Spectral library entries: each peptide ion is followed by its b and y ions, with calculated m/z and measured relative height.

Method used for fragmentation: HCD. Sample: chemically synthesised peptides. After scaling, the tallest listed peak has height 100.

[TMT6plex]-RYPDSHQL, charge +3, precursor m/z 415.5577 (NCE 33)
- 132.102   14 <y(1)>
- 193.639   10 <b(1)^2>
- 260.160   3 <y(2)>
- 275.171   3 <b(2)^2>
- 323.697   1 <b(3)^2>
- 381.211   100 <b(4)^2>
- 386.271   5 <b(1)>
- 397.219   1 <y(3)>
- 424.727   51 <b(5)^2>
- 484.251   15 <y(4)>
- 493.256   93 <b(6)^2>
- 549.335   1 <b(2)>
- 557.286   9 <b(7)^2>
- 696.331   1 <y(6)>
- 761.414   10 <b(4)>
- 848.446   11 <b(5)>
- 985.505   1 <b(6)>

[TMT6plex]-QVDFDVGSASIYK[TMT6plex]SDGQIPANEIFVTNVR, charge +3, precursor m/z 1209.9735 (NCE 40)
- 120.081   9 <F immonium>
- 175.119   27 <y(1)>
- 274.187   7 <y(2)>
- 358.229   85 <b(1)>
- 388.230   7 <y(3)>
- 457.297   28 <b(2)>
- 489.278   14 <y(4)>
- 572.324   84 <b(3)>
- 588.346   8 <y(5)>
- 719.393   14 <b(4)>
- 735.415   18 <y(6)>
- 834.419   98 <b(5)>
- 848.499   21 <y(7)>
- 933.488   24 <b(6)>
- 935.012   10 <b(13)^2>
- 977.541   10 <y(8)>
- 978.528   4 <b(14)^2>
- 990.509   11 <b(7)>
- 1036.041   22 <b(15)^2>
- 1059.081   6 <y(17)^2>
- 1064.552   7 <b(16)^2>
- 1077.541   13 <b(8)>
- 1091.584   12 <y(9)>
- 1128.581   29 <b(17)^2>
- 1140.613   4 <y(18)^2>
- 1148.578   7 <b(9)>
- 1162.621   9 <y(10)>
- 1185.123   9 <b(18)^2>
- 1235.611   14 <b(10)>
- 1259.674   100 <y(11)>
- 1348.695   6 <b(11)>
- 1372.758   11 <y(12)>
- 1511.758   6 <b(12)>
- 1557.838   29 <y(14)>
- 1672.865   4 <y(15)>
- 1759.897   6 <y(16)>

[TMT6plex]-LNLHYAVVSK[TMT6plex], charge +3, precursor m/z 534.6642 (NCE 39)
- 343.254   4 <b(1)>
- 354.224   100 <b(4)^2>
- 376.276   18 <y(1)>
- 435.755   43 <b(5)^2>
- 457.297   34 <b(2)>
- 463.308   61 <y(2)>
- 471.274   42 <b(6)^2>
- 520.808   4 <b(7)^2>
- 562.376   53 <y(3)>
- 570.381   96 <b(3)>
- 661.445   29 <y(4)>
- 707.440   21 <b(4)>
- 732.482   26 <y(5)>
- 870.503   1 <b(5)>
- 895.545   9 <y(6)>
- 941.541   1 <b(6)>

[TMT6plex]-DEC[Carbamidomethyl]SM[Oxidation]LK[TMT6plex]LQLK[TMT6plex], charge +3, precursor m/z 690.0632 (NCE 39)
- 345.197   73 <b(1)>
- 376.276   100 <y(1)>
- 474.240   54 <b(2)>
- 489.360   66 <y(2)>
- 544.384   30 <y(5)^2>
- 600.926   25 <y(6)^2>
- 617.418   57 <y(3)>
- 634.270   24 <b(3)>
- 669.844   14 <b(7)^2>
- 721.302   19 <b(4)>
- 726.386   6 <b(8)^2>
- 730.502   48 <y(4)>
- 790.415   6 <b(9)^2>
- 797.975   3 <y(9)^2>
- 846.957   7 <b(10)^2>
- 862.496   3 <y(10)^2>
- 868.338   2 <b(5)>
- 981.422   1 <b(6)>
- 1087.760   5 <y(5)>

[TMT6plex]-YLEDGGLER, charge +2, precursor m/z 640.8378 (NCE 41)
- 175.119   86 <y(1)>
- 304.162   7 <y(2)>
- 393.234   39 <b(1)>
- 474.267   5 <y(4)>
- 506.318   21 <b(2)>
- 531.289   100 <y(5)>
- 635.360   12 <b(3)>
- 646.315   19 <y(6)>
- 750.387   32 <b(4)>
- 775.358   6 <y(7)>
- 807.409   14 <b(5)>
- 864.430   45 <b(6)>
- 888.442   14 <y(8)>
- 977.514   5 <b(7)>

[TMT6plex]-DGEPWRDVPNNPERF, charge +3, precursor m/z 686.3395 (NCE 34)
- 166.086   8 <y(1)>
- 226.119   2 <y(3)^2>
- 322.187   21 <y(2)>
- 345.197   24 <b(1)>
- 402.219   11 <b(2)>
- 437.214   8 <y(7)^2>
- 451.230   2 <y(3)>
- 485.751   11 <b(6)^2>
- 531.261   100 <b(3)>
- 543.264   61 <b(7)^2>
- 544.262   3 <y(9)^2>
- 548.283   15 <y(4)>
- 592.799   21 <b(8)^2>
- 622.313   8 <y(10)^2>
- 628.314   9 <b(4)>
- 641.325   3 <b(9)^2>
- 662.326   6 <y(5)>
- 698.346   29 <b(10)^2>
- 755.368   45 <b(11)^2>
- 763.879   38 <y(12)^2>
- 776.369   6 <y(6)>
- 803.894   3 <b(12)^2>
- 814.393   8 <b(5)>
- 856.911   21 <y(14)^2>
- 868.416   14 <b(13)^2>
- 873.421   42 <y(7)>
- 972.490   17 <y(8)>
- 1087.517   8 <y(9)>

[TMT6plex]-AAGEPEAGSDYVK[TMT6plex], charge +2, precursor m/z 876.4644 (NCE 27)
- 301.207   22 <b(1)>
- 372.244   21 <b(2)>
- 376.276   36 <y(1)>
- 429.266   9 <b(3)>
- 475.344   9 <y(2)>
- 558.308   100 <b(4)>
- 597.814   6 <y(9)^2>
- 638.407   56 <y(3)>
- 655.361   2 <b(5)>
- 726.364   2 <y(12)^2>
- 753.434   5 <y(4)>
- 784.404   17 <b(6)>
- 840.466   5 <y(5)>
- 855.441   12 <b(7)>
- 897.488   15 <y(6)>
- 912.462   4 <b(8)>
- 968.525   16 <y(7)>
- 999.494   3 <b(9)>
- 1097.568   2 <y(8)>
- 1114.521   40 <b(10)>
- 1194.620   68 <y(9)>
- 1277.585   7 <b(11)>
- 1323.663   3 <y(10)>
- 1376.653   13 <b(12)>
- 1380.684   12 <y(11)>
- 1451.722   11 <y(12)>

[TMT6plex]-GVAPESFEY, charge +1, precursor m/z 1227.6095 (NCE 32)
- 287.192   16 <b(1)>
- 311.124   1 <y(2)>
- 386.260   65 <b(2)>
- 457.297   100 <b(3)>
- 545.224   1 <y(4)>
- 554.350   4 <b(4)>
- 683.393   34 <b(5)>
- 770.425   27 <b(6)>
- 771.320   17 <y(6)>
- 842.357   5 <y(7)>
- 917.493   17 <b(7)>
- 1046.536   24 <b(8)>

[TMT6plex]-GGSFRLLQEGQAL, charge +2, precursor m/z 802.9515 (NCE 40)
- 132.102   90 <y(1)>
- 203.139   55 <y(2)>
- 287.192   52 <b(1)>
- 344.213   48 <b(2)>
- 424.253   19 <b(6)^2>
- 431.245   100 <b(3)>
- 480.795   26 <b(7)^2>
- 544.824   71 <b(8)^2>
- 578.314   87 <b(4)>
- 609.346   71 <b(9)^2>
- 631.349   16 <y(11)^2>
- 637.856   87 <b(10)^2>
- 701.886   100 <b(11)^2>
- 734.415   23 <b(5)>
- 737.404   19 <b(12)^2>
- 960.583   29 <b(7)>
- 1174.658   10 <y(10)>
- 1274.705   23 <b(10)>
- 1318.711   13 <y(12)>

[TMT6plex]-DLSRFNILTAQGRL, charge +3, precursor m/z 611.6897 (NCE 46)
- 345.197   52 <b(1)>
- 351.211   13 <b(4)^2>
- 458.281   42 <b(2)>
- 481.766   46 <b(6)^2>
- 538.309   34 <b(7)^2>
- 544.320   25 <y(5)>
- 545.313   35 <b(3)>
- 594.851   16 <b(8)^2>
- 645.368   100 <y(6)>
- 680.893   9 <b(10)^2>
- 688.394   35 <y(12)^2>
- 744.936   15 <y(13)^2>
- 758.452   41 <y(7)>
- 773.433   11 <b(12)^2>
- 985.579   12 <y(9)>
- 1132.647   7 <y(10)>

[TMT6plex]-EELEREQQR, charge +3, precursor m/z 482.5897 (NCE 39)
- 175.119   100 <y(1)>
- 303.178   15 <y(2)>
- 358.694   32 <y(5)^2>
- 359.213   21 <b(1)>
- 431.236   32 <y(3)>
- 443.745   9 <b(5)^2>
- 479.757   44 <y(7)^2>
- 488.255   86 <b(2)>
- 544.278   26 <y(8)^2>
- 560.279   25 <y(4)>
- 572.296   36 <b(7)^2>
- 601.339   32 <b(3)>
- 636.325   39 <b(8)^2>
- 730.382   22 <b(4)>

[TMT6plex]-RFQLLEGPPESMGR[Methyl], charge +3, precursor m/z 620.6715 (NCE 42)
- 189.135   100 <y(1)>
- 193.639   9 <b(1)^2>
- 246.156   19 <y(2)>
- 267.173   8 <b(2)^2>
- 331.203   37 <b(3)^2>
- 345.666   14 <y(6)^2>
- 386.271   10 <b(1)>
- 387.745   31 <b(4)^2>
- 394.192   18 <y(7)^2>
- 444.287   21 <b(5)^2>
- 464.229   41 <y(4)>
- 508.808   39 <b(6)^2>
- 533.340   16 <b(2)>
- 537.319   52 <b(7)^2>
- 585.845   8 <b(8)^2>
- 593.271   14 <y(5)>
- 634.372   7 <b(9)^2>
- 661.398   14 <b(3)>
- 690.324   100 <y(6)>
- 698.893   8 <b(10)^2>
- 742.409   11 <b(11)^2>
- 774.482   13 <b(4)>
- 787.377   17 <y(7)>
- 844.398   28 <y(8)>
- 973.441   15 <y(9)>
- 1016.609   10 <b(6)>
- 1073.630   18 <b(7)>
- 1086.525   6 <y(10)>

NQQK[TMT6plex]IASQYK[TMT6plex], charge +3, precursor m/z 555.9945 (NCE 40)
- 243.109   38 <b(2)>
- 364.716   21 <b(4)^2>
- 371.167   9 <b(3)>
- 376.276   100 <y(1)>
- 539.339   86 <y(2)>
- 648.408   17 <y(7)^2>
- 667.398   37 <y(3)>
- 712.437   12 <y(8)^2>
- 728.425   7 <b(4)>
- 754.430   94 <y(4)>
- 825.467   59 <y(5)>
- 938.551   20 <y(6)>